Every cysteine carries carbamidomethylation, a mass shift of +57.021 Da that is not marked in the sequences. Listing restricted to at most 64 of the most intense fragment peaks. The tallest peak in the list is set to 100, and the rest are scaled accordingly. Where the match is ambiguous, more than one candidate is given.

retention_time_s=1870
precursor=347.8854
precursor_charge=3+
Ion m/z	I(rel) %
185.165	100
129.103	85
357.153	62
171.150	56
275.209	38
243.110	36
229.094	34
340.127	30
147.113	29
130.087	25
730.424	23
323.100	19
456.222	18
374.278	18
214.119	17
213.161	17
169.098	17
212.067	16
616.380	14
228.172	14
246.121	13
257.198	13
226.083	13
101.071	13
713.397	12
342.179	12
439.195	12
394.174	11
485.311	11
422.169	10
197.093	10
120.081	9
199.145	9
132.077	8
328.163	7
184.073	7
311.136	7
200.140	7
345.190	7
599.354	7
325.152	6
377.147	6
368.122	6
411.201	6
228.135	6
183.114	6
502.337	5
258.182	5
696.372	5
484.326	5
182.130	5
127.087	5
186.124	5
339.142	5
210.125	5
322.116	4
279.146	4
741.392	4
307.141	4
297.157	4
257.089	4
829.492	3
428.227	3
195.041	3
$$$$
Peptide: LVVNNQVKK (prob. 99%)
Elemental formula: C46H84N14O13 | Matched intensity: 53% | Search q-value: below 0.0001 | Protein's organism: Fusobacterium nucleatum | Observed mass: 1040.634 Da | Order not fixed by the main ion series: L1-V2
Peak labels: 147.113: y1; 275.209: y2; 374.278: y3; 502.337: y4; 616.380: y5; 730.424: y6; 829.492: y7; 213.161: b2; 129.103: y1-H2O; 130.087: y1-NH3; 257.198: y2-H2O; 258.182: y2-NH3; 484.326: y4-H2O; 485.311: y4-NH3; 599.354: y5-NH3; 713.397: y6-NH3; 185.165: a2; 328.163: int VNN; 342.179: int NQV; 357.153: int NNQ; 456.222: int VNNQ; 101.071: Q immonium

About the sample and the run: The sample was sourced from Fusobacterium nucleatum subsp. nucleatum ATCC 23726. Conditions of this sample: strain: ATCC 23726; material: cells; genome: NZ_CP028109.1. The digest was prepared with trypsin. Run on Orbitrap Fusion, fragmented with HCD.